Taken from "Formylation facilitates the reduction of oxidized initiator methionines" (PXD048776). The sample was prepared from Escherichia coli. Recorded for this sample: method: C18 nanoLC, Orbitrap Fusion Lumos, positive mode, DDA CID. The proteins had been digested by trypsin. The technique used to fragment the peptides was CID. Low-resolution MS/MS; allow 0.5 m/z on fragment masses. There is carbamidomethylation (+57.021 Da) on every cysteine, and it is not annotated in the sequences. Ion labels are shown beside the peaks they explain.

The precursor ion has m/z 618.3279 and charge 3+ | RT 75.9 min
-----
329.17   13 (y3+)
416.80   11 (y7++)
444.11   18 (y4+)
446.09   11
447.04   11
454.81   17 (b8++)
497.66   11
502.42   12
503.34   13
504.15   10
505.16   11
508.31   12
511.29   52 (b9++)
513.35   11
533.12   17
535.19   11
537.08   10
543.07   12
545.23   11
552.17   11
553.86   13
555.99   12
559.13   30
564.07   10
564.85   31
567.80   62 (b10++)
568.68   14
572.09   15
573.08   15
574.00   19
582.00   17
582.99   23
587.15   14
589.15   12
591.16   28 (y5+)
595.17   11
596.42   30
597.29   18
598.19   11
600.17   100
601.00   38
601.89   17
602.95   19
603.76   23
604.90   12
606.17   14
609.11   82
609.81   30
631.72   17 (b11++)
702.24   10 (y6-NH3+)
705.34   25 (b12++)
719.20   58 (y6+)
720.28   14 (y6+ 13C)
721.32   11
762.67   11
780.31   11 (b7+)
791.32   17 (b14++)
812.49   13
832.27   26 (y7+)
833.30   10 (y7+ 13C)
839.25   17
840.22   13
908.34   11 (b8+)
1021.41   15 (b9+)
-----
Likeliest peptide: LDNRPLAQLLQM[Oxidation]DGPR
Confidence: 99%
Mass error: -0.3 ppm | Matched intensity: 32% | Bond coverage: 8 of 15 | Protein: Sigma-E factor regulatory protein RseB (rseB, P0AFY0) | Position in protein: 65-80 | Measured neutral mass: 1851.962 Da | Residues whose order the peaks leave open: L1-A7, P15-R16